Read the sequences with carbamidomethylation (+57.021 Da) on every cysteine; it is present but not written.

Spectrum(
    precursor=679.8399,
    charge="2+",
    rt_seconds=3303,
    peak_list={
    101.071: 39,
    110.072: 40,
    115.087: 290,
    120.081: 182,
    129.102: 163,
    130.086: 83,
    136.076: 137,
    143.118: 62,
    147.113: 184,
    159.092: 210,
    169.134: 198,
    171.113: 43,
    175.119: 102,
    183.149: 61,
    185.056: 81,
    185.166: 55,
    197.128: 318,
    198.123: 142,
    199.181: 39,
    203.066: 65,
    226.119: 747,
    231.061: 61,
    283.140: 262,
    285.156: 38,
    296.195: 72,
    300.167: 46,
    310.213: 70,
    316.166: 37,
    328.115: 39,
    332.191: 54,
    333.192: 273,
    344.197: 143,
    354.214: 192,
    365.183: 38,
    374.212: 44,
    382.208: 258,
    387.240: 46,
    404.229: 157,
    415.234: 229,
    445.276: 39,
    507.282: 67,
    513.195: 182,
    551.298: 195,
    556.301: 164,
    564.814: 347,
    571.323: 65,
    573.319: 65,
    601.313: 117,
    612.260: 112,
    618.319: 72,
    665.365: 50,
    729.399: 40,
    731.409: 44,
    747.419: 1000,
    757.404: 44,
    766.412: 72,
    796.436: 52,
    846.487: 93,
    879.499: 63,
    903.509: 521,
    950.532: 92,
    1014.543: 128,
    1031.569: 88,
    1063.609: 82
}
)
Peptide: DDPQGVPVFAWK (0.99)
Precursor error: -1.0 ppm
Share of listed intensity explained: 76%
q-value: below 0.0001
Protein match: Adenosylhomocysteinase (ahcY, Q0RAY6)
Protein positions: 88-99
Observed mass: 1357.665 Da
Residues whose order the peaks leave open: P7-V8
Peak annotations: {"101.071": "imm(Q)", "120.081": "imm(F)", "129.102": "y1-18", "130.086": "y1-17", "147.113": "y1", "159.092": "imm(W)", "169.134": "internal VP-28", "197.128": "internal VP", "198.123": "internal PQ-28", "203.066": "a2", "226.119": "internal PQ", "231.061": "b2", "283.140": "internal PQG", "285.156": "internal QGV", "296.195": "internal VPV", "316.166": "y2-17", "328.115": "b3", "333.192": "y2", "344.197": "internal PVF", "374.212": "y6^2", "382.208": "internal PQGV", "404.229": "y3", "415.234": "y7-17^2", "513.195": "b5", "551.298": "y4", "556.301": "y10-17^2", "564.814": "y10^2", "601.313": "internal PVFAW", "612.260": "b6", "747.419": "y6", "846.487": "y7", "903.509": "y8", "1014.543": "y9-17", "1031.569": "y9"}

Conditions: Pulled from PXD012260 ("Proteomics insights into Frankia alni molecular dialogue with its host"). Sample species: Frankia alni ACN14a. Sample conditions: strain: ACN14a. The proteins underwent trypsin digestion. Spectrometer: Q Exactive.